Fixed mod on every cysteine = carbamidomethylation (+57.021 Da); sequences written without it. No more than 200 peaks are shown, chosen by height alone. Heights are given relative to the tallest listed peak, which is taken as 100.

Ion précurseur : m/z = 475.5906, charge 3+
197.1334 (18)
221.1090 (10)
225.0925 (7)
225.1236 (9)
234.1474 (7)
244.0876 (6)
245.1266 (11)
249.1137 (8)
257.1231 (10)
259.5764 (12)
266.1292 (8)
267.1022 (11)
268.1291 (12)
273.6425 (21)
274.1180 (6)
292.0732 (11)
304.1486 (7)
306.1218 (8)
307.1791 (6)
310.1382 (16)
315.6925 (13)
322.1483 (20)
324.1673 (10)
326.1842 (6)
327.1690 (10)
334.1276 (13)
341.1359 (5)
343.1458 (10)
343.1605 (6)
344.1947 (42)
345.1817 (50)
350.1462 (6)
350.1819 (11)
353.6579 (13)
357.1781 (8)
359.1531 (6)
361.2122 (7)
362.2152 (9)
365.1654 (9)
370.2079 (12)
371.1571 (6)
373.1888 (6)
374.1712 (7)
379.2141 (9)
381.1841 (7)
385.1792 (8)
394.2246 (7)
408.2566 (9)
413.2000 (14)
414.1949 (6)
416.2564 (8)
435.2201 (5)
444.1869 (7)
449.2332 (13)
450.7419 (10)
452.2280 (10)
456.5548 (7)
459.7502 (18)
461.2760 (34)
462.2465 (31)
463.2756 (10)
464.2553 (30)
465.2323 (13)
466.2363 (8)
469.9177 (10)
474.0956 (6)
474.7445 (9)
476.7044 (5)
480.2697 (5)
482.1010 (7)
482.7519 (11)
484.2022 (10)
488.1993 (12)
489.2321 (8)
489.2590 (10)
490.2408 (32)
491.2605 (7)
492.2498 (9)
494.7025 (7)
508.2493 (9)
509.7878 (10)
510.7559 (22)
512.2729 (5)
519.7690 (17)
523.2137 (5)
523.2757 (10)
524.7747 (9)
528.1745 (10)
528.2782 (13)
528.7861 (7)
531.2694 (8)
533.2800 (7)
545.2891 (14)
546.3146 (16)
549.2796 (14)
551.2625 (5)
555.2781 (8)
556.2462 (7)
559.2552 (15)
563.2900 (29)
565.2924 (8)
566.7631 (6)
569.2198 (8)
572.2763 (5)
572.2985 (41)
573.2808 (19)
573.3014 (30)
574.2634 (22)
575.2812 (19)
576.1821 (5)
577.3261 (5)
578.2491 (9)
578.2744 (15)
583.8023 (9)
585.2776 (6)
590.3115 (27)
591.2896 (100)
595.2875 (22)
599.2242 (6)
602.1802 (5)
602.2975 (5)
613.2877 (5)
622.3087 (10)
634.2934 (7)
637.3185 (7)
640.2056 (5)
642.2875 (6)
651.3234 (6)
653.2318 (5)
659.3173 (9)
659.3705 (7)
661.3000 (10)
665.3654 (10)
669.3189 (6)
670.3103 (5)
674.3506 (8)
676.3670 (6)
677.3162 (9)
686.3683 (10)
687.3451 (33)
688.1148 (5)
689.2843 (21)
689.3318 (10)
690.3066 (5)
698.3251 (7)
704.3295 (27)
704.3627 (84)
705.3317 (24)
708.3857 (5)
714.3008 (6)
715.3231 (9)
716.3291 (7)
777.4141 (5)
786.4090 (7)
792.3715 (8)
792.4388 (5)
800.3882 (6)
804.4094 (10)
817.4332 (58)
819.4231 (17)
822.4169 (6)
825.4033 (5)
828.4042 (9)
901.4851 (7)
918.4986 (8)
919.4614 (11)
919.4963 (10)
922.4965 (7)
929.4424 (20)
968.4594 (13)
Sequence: QLQHTLNEVQSK (99%)
Mods: none | Formula: C60H101N19O21 | Monoisotopic mass: 1423.7419 Da | Mass error: +5.6 ppm | Share of listed intensity explained: 34% | Cleavages seen: 7 of 11 | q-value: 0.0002 | Measured neutral mass: 1423.750 Da | Residues the ladder does not order: Q1-Q3, V9-Q10, S11-K12
Assigned peaks: 234.1474 y2+ | 461.2760 y4+ | 590.3115 y5+ | 704.3627 y6+ | 817.4332 y7+ | 918.4986 y8+ | 459.7502 y8++ | 528.2782 y9++ | 370.2079 b3+ | 482.7519 b8++ | 344.1947 y3-H2O+ | 345.1817 y3-NH3+ | 572.2985 y5-H2O+ | 573.2808 y5-NH3+ | 687.3451 y6-NH3+ | 450.7419 y8-H2O++ | 519.7690 y9-NH3++ | 583.8023 y10-NH3++ | 225.1236 b2-NH3+ | 489.2590 b4-H2O+ | 490.2408 b4-NH3+ | 591.2896 b5-NH3+ | 523.2757 b9-H2O++ | 469.9177 precursor-NH3+++ | 343.1605 int(NEV) | 357.1781 int(LNE) | 573.3014 y5-H2O+ isotope

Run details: The digesting enzyme was trypsin. MS used: timsTOF Pro.